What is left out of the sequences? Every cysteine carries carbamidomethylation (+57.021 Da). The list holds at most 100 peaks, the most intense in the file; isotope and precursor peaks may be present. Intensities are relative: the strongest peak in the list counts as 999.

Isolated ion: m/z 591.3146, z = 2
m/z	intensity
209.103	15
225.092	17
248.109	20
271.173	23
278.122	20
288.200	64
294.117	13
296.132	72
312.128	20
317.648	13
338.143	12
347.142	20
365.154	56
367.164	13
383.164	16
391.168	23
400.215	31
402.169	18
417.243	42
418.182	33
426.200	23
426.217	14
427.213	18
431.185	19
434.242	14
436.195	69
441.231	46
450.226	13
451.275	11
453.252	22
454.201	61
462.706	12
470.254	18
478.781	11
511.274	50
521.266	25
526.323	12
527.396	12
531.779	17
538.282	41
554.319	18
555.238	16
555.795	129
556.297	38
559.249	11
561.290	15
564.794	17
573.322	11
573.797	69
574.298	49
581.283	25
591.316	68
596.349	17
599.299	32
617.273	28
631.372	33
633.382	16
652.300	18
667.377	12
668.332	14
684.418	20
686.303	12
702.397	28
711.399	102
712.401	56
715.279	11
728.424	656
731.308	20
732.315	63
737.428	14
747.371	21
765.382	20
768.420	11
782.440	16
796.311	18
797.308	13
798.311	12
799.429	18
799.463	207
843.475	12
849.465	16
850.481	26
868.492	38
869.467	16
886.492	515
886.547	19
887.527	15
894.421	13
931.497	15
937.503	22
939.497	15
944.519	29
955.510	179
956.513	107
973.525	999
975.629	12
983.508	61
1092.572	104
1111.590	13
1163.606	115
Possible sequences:
* AHSSAPTIELR (confidence 99%)
Modified residues: none | Precursor mass error: -4.6 ppm | Residues the ladder does not order: L10-R11
Annotation:
- y9, 973.525
- y6, 728.424
- y8, 886.492
- y7, 799.463
- y9-H2O, 955.510
- y10²⁺, 555.795
- y9-H2O+i, 956.513
- y10-H2O, 1092.572
- y6-NH3, 711.399
- b3, 296.132
- b5-H2O, 436.195
- prec²⁺, 591.316
- y2, 288.200
- b5, 454.201
- b4-H2O, 365.154
- y6-NH3+i, 712.401
- internal-PTIE, 441.231
- y3, 417.243
- y10²⁺+i, 556.297
- y5, 631.372
- y3-NH3, 400.215
- y2-NH3, 271.173
- b8-H2O, 747.371
- b8, 765.382
- b3-H2O, 278.122
- internal-HSS, 312.128
- b7, 652.300
- y8-NH3, 869.467
- b4, 383.164
- y7-NH3, 782.440
- b2, 209.103
- b7-H2O²⁺, 317.648
- b9, 894.421
- internal-HSS-H2O, 294.117

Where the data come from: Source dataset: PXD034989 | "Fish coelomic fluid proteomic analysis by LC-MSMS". Enzyme used for proteolysis: trypsin. Spectrometer: timsTOF Pro.